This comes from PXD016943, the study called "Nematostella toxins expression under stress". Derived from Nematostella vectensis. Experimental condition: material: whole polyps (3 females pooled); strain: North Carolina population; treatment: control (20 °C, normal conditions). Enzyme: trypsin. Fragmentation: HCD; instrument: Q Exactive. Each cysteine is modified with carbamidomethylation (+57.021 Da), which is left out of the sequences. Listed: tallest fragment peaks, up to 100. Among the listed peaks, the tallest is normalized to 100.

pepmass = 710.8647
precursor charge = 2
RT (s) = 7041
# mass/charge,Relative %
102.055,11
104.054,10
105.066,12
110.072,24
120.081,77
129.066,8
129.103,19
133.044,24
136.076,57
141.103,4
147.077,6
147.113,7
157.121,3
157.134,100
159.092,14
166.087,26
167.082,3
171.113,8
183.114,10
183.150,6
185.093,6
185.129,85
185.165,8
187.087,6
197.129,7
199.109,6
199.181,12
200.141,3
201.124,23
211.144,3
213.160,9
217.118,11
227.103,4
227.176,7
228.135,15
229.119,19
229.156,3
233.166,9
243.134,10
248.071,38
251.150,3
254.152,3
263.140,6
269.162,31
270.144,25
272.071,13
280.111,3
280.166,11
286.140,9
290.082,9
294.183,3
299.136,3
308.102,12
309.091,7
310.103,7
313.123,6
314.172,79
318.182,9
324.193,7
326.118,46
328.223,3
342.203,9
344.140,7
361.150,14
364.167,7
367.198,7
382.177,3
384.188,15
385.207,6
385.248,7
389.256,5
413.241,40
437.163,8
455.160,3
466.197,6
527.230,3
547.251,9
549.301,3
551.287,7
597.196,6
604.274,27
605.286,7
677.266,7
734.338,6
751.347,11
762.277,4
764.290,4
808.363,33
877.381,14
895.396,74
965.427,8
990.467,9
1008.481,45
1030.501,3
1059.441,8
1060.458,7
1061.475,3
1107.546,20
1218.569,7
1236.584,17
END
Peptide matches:
1. AIEVLSGFGYDHL (confidence 99%)
Elemental formula: C66H97N15O20
Calculated mass: 1419.7034 Da
Precursor mass error: +8.0 ppm
Explained intensity: 59%
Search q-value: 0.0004
Neutral mass: 1419.715 Da
Identified fragments:
102.06 Imm-E
110.07 Imm-H
120.08 Imm-F
136.08 Imm-Y
157.13 a2
183.11 internal LS-H2O
185.13 b2
185.17 internal VL-CO
201.12 internal LS
213.16 internal VL
229.12 internal EV
243.13 internal IE
251.15 y2-H2O
269.16 y2
314.17 b3
324.19 internal IEV-H2O
342.20 internal IEV
384.19 y3
385.25 a4
413.24 b4
547.25 y4
604.27 y5
751.35 y6
808.36 y7
877.38 y8-H2O
895.40 y8
990.47 y9-H2O
1008.48 y9
1107.55 y10
1236.58 y11